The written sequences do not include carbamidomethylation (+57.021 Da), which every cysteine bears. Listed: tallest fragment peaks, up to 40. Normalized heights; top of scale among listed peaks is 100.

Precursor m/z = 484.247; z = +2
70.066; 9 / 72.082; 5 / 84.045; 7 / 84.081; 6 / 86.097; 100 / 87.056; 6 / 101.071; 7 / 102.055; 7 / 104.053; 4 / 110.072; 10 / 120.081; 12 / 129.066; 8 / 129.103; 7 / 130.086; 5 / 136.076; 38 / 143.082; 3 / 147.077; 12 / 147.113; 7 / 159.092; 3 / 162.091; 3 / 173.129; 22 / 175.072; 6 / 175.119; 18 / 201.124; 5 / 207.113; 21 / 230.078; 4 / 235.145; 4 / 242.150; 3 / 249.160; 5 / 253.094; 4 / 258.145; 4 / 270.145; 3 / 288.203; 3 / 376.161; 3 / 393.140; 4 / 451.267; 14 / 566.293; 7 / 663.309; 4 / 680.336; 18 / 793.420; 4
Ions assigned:
y1	175.119
y2	288.203
y3	451.267
y4	566.293
y5	680.336
y6	793.420
b2	175.072
y5-NH3	663.309
b3-H2O	270.145
a2	147.077
internal SI-CO	173.129
internal SI	201.124
internal ND	230.078
internal NDY	393.140
immonium L/I	86.097
immonium N	87.056
immonium Y	136.076
Candidate: SSINDYIR (99%)
Formula: C41H66N12O15 | Observed mass: 966.479 Da | Stretches of unproven order: none

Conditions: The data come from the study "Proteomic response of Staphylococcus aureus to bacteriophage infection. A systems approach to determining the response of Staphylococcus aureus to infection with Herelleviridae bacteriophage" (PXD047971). The biological material was derived from Staphylococcus aureus. The sample: strain: SA191REV (sequence type 239); material: cells; medium: LB. The proteins had been digested by trypsin. The instrument used was Q Exactive HF.